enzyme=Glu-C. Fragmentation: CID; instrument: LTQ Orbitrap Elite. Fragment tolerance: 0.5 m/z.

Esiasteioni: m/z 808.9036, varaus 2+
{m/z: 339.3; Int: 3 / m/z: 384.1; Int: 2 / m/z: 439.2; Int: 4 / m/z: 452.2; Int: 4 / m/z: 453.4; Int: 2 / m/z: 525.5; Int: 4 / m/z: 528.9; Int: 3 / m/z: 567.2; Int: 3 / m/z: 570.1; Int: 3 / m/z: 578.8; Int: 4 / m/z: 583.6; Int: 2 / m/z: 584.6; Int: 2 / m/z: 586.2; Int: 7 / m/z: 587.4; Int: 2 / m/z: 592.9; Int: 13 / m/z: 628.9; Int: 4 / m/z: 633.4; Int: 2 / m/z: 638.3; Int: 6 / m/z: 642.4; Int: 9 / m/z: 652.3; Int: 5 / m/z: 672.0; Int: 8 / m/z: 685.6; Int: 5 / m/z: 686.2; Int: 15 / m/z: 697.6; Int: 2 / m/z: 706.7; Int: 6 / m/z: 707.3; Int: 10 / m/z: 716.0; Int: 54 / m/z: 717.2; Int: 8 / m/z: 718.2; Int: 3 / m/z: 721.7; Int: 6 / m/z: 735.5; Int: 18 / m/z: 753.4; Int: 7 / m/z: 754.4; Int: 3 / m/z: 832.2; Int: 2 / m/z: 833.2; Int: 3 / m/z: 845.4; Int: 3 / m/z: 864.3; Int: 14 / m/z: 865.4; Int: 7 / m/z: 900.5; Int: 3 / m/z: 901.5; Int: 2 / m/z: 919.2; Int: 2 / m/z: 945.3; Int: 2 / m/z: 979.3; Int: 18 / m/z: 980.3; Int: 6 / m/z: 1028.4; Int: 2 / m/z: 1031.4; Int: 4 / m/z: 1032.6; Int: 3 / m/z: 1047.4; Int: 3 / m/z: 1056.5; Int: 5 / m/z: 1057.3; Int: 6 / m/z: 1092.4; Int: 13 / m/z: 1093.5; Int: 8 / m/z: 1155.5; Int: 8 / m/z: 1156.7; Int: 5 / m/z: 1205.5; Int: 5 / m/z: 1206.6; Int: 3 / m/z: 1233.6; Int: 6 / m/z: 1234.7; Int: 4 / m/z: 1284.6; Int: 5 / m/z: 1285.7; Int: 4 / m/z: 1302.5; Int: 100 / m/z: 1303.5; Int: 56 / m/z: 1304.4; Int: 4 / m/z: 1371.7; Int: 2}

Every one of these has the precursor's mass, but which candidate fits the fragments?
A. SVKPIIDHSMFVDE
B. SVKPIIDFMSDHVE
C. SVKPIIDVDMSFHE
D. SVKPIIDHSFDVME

Best fit: B

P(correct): 0.99
Peak identities: 384.1 (y_3+); 586.2 (y_5+); 638.3 (b_6+); 686.2 (b_12++); 707.3 (y_12-H2O++ or y_12-NH3++); 716.0 (y_12++); 717.2 (y_6+); 718.2 (y_6+ isotope); 735.5 (b_13++ or b_7-H2O+); 753.4 (b_7+); 754.4 (b_7+ isotope); 864.3 (y_7+); 865.4 (y_7+ isotope); 900.5 (b_8+); 979.3 (y_8+); 980.3 (y_8+ isotope); 1031.4 (b_9+); 1092.4 (y_9+); 1093.5 (y_9+ isotope); 1205.5 (y_10+); 1206.6 (y_10+ isotope); 1233.6 (b_11+); 1234.7 (b_11+ isotope); 1284.6 (y_11-H2O+); 1285.7 (y_11-H2O+ isotope); 1302.5 (y_11+); 1303.5 (y_11+ isotope)